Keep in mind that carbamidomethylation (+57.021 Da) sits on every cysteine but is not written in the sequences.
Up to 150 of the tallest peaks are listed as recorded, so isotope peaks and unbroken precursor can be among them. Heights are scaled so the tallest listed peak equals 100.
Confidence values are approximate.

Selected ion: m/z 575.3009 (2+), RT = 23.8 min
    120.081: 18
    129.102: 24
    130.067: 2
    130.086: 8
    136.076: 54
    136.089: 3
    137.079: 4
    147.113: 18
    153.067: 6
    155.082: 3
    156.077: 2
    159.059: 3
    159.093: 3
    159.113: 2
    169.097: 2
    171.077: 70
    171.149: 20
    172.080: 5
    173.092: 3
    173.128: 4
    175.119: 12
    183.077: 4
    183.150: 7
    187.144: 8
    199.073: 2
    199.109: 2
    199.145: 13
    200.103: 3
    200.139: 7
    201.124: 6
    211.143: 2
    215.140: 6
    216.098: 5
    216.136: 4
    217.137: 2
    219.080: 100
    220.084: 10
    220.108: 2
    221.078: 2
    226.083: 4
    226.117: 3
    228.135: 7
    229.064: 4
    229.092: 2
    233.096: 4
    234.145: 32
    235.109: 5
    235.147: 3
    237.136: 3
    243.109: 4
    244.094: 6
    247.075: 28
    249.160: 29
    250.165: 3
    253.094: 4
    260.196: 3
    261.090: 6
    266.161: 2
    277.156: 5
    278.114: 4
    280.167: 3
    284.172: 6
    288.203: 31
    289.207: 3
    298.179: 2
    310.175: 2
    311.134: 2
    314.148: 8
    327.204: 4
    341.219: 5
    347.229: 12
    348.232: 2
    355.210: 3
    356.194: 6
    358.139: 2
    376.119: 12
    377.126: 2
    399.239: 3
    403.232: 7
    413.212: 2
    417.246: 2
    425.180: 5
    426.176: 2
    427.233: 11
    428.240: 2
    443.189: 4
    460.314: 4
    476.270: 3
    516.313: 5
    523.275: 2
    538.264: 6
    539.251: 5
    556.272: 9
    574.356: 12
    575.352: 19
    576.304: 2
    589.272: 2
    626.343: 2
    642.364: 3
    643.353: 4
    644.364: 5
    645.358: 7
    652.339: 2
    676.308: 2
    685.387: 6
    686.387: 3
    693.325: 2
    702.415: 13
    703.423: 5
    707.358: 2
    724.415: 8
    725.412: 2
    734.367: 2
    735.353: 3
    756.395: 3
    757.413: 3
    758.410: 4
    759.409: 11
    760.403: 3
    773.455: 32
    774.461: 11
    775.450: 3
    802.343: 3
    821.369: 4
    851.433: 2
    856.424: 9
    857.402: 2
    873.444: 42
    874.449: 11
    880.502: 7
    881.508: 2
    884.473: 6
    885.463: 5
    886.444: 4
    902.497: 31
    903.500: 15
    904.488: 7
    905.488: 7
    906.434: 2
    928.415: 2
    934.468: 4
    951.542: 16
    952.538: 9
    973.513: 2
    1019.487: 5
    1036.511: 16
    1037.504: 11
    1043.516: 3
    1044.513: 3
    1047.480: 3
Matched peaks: 175.119 = y1 +R, 288.203 = y2 +I, 403.232 = y3 +D, 516.313 = y4 +I, 645.358 = y5 +E, 759.409 = y6 +N, 873.444 = y7 +N, 1036.511 = y8 +Y, 277.156 = b2 +IY, 856.424 = y7-17, 1019.487 = y8-17, 249.160 = a2, 358.139 = NNE internal, 136.076 = immonium Y, 137.079 = immonium Y+i, 250.165 = a2+i, 289.207 = y2+i, 874.449 = y7+i
Best hit: IYNNEIDIR
Match confidence: 0.99
PTMs: none; Calculated mass: 1148.5826 Da; Precursor mass error: +4.0 ppm; Backbone bonds with an ion: 8 of 8; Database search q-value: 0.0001; Neutral mass: 1148.587 Da

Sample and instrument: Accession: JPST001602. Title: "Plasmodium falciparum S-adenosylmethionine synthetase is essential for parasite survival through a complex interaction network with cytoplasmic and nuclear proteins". Recorded for this sample: organism: Plasmodium falciparum; strain: NF54; extract: streptavidin pull-down of biotinylated proteins; method: nanoLC-MS/MS Orbitrap Exploris 480 DDA positive mode. Protease: trypsin. The fragmentation method was HCD.